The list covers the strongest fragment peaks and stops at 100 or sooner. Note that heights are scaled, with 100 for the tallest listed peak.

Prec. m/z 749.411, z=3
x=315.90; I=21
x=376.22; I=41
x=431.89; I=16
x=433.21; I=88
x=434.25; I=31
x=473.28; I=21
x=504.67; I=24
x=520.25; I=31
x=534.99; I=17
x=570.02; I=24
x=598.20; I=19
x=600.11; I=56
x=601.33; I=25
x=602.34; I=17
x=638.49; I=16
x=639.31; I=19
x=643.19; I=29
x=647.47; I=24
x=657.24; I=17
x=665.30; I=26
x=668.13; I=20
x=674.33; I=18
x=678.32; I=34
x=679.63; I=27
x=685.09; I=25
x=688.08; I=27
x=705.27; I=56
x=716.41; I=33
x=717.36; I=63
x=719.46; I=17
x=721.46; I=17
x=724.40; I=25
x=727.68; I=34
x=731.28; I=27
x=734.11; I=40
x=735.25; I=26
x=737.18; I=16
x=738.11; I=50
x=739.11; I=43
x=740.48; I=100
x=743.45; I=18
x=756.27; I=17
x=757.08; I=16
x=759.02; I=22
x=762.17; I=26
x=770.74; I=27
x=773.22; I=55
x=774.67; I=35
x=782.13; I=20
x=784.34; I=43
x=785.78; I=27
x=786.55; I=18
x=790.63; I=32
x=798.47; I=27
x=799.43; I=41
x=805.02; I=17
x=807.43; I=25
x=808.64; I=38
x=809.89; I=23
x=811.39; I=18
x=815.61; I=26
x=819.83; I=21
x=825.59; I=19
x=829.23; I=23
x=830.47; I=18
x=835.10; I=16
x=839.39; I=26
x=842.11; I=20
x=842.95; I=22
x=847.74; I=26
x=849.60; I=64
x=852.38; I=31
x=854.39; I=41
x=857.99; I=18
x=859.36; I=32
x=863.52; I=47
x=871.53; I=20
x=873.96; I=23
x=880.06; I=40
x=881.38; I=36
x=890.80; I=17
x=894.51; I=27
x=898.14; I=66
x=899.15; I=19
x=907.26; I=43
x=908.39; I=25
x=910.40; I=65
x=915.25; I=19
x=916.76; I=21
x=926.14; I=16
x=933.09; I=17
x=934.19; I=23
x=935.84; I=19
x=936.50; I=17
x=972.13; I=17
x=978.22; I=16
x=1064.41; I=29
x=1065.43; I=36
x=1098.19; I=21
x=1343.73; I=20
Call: unidentified
Measured neutral mass: 2245.211 Da

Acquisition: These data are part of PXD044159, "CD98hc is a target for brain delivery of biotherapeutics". Origin (species): Homo sapiens. Proteolytic enzyme: trypsin. MS instrument: Orbitrap Fusion | fragmentation: CID. Expect fragment mass errors of up to 0.5 m/z.